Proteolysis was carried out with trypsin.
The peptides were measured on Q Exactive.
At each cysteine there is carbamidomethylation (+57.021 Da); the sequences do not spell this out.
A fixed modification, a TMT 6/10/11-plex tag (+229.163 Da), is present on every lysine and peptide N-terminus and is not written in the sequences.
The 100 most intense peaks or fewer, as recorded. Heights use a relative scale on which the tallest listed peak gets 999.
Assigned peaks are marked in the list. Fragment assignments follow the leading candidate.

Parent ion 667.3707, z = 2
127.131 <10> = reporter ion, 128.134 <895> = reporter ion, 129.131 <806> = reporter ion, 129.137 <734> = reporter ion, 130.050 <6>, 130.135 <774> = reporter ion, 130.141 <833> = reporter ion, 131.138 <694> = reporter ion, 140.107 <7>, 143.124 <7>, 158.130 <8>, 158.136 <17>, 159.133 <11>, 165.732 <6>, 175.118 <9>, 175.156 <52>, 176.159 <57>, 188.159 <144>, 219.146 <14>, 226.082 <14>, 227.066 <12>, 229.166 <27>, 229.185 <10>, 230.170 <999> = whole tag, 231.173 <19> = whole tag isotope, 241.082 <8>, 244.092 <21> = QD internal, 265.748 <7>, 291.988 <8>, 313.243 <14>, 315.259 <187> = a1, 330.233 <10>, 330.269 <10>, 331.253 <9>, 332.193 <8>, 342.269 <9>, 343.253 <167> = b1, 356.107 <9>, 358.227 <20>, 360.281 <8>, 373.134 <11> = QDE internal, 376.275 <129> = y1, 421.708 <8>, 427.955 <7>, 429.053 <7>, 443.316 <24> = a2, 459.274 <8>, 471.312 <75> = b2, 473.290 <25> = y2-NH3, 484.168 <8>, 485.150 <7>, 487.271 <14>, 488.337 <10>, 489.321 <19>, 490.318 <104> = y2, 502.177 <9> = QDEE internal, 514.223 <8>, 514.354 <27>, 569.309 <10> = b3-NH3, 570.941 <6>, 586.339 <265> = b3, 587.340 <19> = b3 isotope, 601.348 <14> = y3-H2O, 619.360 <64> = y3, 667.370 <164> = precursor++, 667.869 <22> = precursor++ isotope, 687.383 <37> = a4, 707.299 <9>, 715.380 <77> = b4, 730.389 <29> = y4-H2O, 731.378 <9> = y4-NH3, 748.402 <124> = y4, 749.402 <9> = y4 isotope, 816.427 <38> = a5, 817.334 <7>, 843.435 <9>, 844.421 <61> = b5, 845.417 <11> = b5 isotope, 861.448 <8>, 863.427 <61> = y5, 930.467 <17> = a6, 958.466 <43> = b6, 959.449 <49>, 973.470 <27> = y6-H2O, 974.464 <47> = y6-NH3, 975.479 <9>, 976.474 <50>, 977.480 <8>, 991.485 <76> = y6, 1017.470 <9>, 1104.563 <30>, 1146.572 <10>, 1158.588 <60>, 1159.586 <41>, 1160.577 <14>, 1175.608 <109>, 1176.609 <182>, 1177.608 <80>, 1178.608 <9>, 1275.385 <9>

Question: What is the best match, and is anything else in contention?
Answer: IQDEENK - 99%